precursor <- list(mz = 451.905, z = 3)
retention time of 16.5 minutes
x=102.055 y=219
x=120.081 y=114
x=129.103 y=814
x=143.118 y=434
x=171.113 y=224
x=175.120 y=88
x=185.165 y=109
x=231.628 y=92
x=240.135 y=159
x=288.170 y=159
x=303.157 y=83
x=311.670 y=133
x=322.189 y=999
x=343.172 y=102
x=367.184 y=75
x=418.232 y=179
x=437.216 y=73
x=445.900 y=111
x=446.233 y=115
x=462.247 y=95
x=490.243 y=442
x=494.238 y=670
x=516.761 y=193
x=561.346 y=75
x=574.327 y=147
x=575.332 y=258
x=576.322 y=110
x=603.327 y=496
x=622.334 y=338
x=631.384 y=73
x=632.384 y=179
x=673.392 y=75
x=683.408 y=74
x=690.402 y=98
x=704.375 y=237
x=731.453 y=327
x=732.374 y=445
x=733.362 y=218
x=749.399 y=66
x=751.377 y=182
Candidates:
  GREFLEKGDFR	99%
PTMs: none
Calculated monoisotopic mass: 1352.6837 Da
Intensity explained: 63%
Bond coverage: 8 of 10
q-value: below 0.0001
Matched peaks: 102.055: imm(E) | 120.081: imm(F) | 175.120: y1 | 303.157: y5-NH3^2 | 311.670: y5^2 | 322.189: y2 | 343.172: b3 | 367.184: y6-H2O^2 | 437.216: y3 | 445.900: prec-H2O^3 | 446.233: prec-NH3^3 | 462.247: a4 | 490.243: b4 | 494.238: y4 | 516.761: b9^2 | 575.332: a5 | 603.327: b5 | 622.334: y5 | 704.375: a6 | 732.374: b6 | 733.362: y6-H2O | 751.377: y6

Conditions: This one is from Desulfofundulus sp. TPOSR. Conditions of this sample: strain: TPOSR (DSM 110707); genome: GCF_011393055.1; material: cells; treatment: lactate (20 mM) as electron donor; time: mid-exponential phase. Digestion of the proteins employed trypsin. Acquisition: HCD on Orbitrap Exploris 480.